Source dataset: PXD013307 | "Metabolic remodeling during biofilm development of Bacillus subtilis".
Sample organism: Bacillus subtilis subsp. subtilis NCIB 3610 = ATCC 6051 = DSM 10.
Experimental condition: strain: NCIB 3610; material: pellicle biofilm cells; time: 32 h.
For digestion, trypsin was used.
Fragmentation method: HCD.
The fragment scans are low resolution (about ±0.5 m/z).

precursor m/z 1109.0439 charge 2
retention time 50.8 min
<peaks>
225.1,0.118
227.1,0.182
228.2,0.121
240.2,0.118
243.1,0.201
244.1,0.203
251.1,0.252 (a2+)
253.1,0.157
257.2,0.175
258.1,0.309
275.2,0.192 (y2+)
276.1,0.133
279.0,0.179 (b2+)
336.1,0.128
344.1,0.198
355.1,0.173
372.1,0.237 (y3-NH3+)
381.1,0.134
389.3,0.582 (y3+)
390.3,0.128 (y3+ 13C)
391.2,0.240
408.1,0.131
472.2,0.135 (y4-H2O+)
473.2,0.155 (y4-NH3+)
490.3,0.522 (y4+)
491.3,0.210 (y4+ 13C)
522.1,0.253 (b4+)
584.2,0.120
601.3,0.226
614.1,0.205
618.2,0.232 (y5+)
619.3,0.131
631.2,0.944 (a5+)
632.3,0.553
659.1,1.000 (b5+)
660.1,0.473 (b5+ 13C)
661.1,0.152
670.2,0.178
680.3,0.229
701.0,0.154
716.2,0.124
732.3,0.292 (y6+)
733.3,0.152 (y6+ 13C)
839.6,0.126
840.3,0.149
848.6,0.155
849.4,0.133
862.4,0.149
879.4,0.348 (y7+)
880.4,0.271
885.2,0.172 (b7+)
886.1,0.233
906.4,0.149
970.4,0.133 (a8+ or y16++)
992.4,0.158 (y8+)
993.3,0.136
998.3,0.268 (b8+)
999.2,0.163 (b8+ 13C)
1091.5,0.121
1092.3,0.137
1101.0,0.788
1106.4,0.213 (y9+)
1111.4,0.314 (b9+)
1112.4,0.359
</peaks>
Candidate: MFQDHPELLNIFNQTNQK
Assignment confidence: secure, 99%
Mods: none
Calculated monoisotopic mass: 2216.0684 Da
Error: +2.2 ppm
Share of listed intensity explained: 50%
Backbone bonds with an ion: 13 of 17
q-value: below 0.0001
Protein: Flavohemoprotein (hmp, P49852)
Protein positions: 32-49
Organism: Bacillus subtilis
Residues whose order the peaks leave open: M1-F2, Q3-D4, P6-E7, Q17-K18